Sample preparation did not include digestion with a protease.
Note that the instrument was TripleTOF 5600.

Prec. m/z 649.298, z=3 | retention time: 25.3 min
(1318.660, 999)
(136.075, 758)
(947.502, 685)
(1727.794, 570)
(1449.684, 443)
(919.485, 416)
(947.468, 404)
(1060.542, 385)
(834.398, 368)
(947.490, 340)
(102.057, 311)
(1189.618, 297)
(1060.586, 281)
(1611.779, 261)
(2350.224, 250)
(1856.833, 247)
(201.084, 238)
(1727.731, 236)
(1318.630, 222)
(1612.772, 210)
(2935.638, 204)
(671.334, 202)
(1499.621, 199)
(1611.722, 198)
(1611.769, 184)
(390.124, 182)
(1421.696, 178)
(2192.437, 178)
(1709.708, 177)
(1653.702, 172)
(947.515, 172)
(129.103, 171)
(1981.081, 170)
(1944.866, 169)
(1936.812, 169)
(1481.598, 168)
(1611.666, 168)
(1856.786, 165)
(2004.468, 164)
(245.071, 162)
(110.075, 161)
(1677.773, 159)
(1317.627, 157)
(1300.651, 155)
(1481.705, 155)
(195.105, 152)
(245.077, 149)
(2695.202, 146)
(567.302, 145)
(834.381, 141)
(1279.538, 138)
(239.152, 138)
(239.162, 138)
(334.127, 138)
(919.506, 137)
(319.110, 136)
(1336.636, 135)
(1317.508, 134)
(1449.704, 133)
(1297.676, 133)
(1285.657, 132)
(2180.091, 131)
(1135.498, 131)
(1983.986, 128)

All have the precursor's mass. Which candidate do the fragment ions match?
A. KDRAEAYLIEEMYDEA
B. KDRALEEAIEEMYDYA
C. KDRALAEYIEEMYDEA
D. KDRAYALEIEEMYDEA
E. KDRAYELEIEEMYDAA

Answer A: KDRAEAYLIEEMYDEA. Matched b and y ions by option: 11 for A, 1 for B, 9 for C, 9 for D and 1 for E.

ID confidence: 99%
Ions assigned:
334.127  y3
671.334  b6
834.398  b7
947.490  b8
1060.586  b9
1189.618  b10
1318.660  b11
1449.704  b12
1612.772  b13
1727.794  b14
1856.833  b15
201.084  y2-H2O
1300.651  b11-H2O
136.075  imm. Y